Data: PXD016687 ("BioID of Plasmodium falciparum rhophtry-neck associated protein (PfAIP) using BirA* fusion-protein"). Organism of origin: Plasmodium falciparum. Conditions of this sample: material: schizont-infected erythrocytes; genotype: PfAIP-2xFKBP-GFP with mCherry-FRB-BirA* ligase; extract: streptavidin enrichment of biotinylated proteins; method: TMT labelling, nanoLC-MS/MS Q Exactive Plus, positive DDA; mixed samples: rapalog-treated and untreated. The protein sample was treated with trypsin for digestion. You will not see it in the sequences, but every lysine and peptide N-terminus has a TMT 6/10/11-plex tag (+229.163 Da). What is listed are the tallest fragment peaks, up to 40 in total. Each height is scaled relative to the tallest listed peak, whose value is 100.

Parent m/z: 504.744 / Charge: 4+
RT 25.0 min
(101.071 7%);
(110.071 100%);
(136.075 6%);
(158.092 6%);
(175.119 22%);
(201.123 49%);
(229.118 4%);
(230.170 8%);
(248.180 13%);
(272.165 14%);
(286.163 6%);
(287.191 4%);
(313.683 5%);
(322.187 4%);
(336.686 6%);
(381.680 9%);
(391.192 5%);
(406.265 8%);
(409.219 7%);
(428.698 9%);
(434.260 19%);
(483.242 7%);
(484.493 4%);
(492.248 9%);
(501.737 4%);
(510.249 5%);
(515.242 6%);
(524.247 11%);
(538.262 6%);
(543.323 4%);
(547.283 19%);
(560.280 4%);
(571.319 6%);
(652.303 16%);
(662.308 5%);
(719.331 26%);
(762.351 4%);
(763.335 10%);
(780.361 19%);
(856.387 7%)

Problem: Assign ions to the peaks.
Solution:
175.12	y1+
391.19	y3+
547.28	y5+
662.31	y6+
719.33	y7+
856.39	y8+
428.70	y8++
287.19	b1+
434.26	b2+
571.32	b3+
286.16	b3++
336.69	b4++
524.25	b7++
158.09	y1-NH3+
515.24	b7-H2O++
406.27	a2+
543.32	a3+
110.07	imm(H)
230.17	tag ion

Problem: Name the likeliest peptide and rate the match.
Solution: GFHTM(ox)NNLHGDGVSER
Est. probability: 99%

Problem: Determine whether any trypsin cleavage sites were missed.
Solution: None.